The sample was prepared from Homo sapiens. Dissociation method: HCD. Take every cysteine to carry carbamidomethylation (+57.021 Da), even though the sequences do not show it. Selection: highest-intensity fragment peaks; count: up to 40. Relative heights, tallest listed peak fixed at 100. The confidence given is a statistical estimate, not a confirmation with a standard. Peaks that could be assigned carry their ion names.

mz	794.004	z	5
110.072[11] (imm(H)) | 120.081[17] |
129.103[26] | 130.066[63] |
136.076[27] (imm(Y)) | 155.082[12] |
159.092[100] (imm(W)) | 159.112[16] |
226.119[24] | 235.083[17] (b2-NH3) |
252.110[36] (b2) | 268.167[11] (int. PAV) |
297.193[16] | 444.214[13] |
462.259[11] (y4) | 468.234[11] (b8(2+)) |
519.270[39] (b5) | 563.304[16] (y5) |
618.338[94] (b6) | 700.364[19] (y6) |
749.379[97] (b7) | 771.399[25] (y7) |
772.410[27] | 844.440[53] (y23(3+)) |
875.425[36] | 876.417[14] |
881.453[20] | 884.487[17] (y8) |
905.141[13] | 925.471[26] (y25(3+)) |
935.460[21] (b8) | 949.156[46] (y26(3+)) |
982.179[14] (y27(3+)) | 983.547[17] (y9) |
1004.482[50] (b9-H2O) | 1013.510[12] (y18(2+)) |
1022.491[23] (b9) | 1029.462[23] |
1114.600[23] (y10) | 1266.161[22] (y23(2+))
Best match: NHPAVVMWSVANEPASHLESAGYYLKMVIAHTKSLD (confidence 90%)
Matched intensity: 72%; Bonds covered: 17 of 35; Taxon: Homo sapiens